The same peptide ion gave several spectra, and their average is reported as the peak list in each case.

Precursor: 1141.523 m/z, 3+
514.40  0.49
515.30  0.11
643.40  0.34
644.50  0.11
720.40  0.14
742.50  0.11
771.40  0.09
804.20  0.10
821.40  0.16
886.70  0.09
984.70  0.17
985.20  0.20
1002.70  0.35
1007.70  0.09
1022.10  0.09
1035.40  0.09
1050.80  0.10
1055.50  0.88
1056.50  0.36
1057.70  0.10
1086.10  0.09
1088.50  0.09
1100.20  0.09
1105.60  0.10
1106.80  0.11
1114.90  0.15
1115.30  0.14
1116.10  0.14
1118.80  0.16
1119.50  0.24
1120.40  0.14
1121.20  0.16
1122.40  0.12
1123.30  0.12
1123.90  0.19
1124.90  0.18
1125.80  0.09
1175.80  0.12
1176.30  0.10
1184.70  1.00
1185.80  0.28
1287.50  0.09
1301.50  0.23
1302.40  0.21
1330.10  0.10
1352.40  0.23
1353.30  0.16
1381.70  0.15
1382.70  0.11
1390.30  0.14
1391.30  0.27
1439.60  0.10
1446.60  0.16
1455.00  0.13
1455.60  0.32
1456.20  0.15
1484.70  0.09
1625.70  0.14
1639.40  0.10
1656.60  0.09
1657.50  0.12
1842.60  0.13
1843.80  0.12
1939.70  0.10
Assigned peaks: 514.40 [y4], 515.30 [y4 13C], 643.40 [y5], 644.50 [y5 13C], 720.40 [b7], 742.50 [y6], 821.40 [b8], 1055.50 [y9], 1056.50 [y9 13C], 1123.90 [y20++], 1175.80 [b23-H2O++], 1184.70 [b23++], 1301.50 [y24++], 1352.40 [y25++], 1381.70 [b27-H2O++], 1439.60 [b14], 1455.60 [b28++], 1484.70 [y13]
What it could be: {"SC(cam)GTNAETPSGDDFSLSLVDSNLPSEVEPELR": "strong"}
Elemental formula: C142H224N38O58S
Calculated monoisotopic mass: 3421.5467 Da
Matched intensity: 45%

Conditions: This one is from Rattus norvegicus. Fragment ions were generated by CID. Low-resolution MS/MS; allow 0.5 m/z on fragment masses.